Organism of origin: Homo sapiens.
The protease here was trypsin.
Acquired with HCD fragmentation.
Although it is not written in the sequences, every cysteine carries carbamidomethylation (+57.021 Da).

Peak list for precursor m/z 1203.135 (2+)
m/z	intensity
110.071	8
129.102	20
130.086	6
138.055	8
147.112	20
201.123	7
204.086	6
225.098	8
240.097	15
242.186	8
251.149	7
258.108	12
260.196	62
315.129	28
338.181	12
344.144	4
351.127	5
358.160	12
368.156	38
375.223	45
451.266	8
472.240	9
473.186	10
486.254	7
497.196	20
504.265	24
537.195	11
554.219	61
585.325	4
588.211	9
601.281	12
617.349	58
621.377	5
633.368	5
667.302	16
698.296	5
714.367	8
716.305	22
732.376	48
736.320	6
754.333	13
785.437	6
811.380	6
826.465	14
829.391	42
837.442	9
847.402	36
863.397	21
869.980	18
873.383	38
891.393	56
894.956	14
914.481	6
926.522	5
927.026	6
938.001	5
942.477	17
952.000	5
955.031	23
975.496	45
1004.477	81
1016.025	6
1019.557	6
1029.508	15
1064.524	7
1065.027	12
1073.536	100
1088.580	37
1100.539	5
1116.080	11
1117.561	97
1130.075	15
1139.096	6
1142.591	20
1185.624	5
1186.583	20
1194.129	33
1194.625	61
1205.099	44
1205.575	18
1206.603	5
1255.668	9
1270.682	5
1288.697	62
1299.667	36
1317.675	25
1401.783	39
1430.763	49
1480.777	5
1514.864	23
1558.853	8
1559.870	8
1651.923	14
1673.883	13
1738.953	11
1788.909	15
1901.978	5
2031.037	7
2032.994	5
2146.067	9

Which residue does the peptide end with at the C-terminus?
The residue is lysine (K).

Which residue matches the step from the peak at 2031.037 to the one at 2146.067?
The spacing comes out at 115.030. That corresponds to aspartate (D), residue mass 115.027.

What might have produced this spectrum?
[Gln->pyro-Glu]-QQQEGLSHLISIIKDDLEDIK
Posterior probability: 0.99

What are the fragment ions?
1073.536 b19^2
1117.561 b10
1004.477 b9
260.196 y2
1288.697 y11
1194.625 p-NH3^2
554.219 b5
617.349 y5
891.393 b8
1430.763 b13
732.376 y6
975.496 y8
375.223 y3
829.391 y7-H2O
1401.783 y12
368.156 b3
873.383 b8-H2O
1088.580 y9
847.402 y7
1299.667 b12-H2O
1194.129 p-H2O^2
315.129 QEG internal
1317.675 b12
504.265 y4
955.031 y17^2
1514.864 y13
863.397 a8
1186.583 b11-H2O
147.112 y1
129.102 y1-H2O
497.196 b4
869.980 y15^2
667.302 b6
240.097 b2
1788.909 b16
1130.075 b20^2
1651.923 y14
894.956 b16^2
826.465 y14^2
754.333 b7
1673.883 b15
358.160 DLE internal
258.108 QE internal
338.181 LSH internal
1065.027 b19-NH3^2
537.195 b5-NH3
1738.953 y15
473.186 DDLE internal
472.240 IKDD internal
2146.067 b19
837.442 b15^2
242.186 y2-H2O
110.071 immonium H
225.098 SH internal
1558.853 b14
714.367 y6-H2O
451.266 LSHL internal
2031.037 b18
201.123 LS internal
1064.524 b19-H2O^2
251.149 HL internal
486.254 y4-H2O
1016.025 b18^2
927.026 y16^2+i
1139.096 y20-NH3^2
1019.557 y18^2
130.086 y1-NH3
736.320 b7-H2O
351.127 b3-NH3
1270.682 y11-H2O
1901.978 b17
1100.539 b10-NH3
926.522 y16^2
344.144 DDL internal

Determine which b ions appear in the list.
b2, b3, b4, b5, b6, b7, b8, b9, b10, b12, b13, b14, b15, b16, b17, b18, b19 and b20.

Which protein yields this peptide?
Nucleoporin p54 (NUP54, Q7Z3B4), residues 469 to 489.

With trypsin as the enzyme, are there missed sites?
The chain stayed uncut after K14, which makes 1.